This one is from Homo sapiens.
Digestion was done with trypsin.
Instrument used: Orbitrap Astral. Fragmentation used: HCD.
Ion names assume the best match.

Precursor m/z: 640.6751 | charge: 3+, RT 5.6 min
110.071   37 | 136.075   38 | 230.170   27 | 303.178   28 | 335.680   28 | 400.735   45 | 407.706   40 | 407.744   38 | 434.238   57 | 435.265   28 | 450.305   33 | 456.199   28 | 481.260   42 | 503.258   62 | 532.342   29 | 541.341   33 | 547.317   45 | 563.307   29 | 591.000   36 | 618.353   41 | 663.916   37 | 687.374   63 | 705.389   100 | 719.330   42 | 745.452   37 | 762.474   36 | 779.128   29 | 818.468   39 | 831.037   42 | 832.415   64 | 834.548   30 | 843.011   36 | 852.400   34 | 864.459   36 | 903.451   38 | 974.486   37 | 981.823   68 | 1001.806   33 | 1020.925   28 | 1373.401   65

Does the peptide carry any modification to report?
Yes, record a TMTpro tag on the N-terminus.

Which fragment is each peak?
303.178 = y(2)+, 503.258 = y(4)+, 719.330 = y(6)+, 832.415 = y(7)+, 903.451 = y(8)+, 974.486 = y(9)+, 547.317 = b(2)+, 618.353 = b(3)+, 705.389 = b(4)+, 818.468 = b(5)+, 407.706 = y(7)-H2O++, 687.374 = b(4)-H2O+

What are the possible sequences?
[+304.2071]-QNASLQAAITDAEQR
Est. probability: 99%

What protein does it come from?
Keratin, type II cytoskeletal 78 (KRT78, Q8N1N4), residues 349 to 363.

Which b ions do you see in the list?
b2, b3, b4 and b5.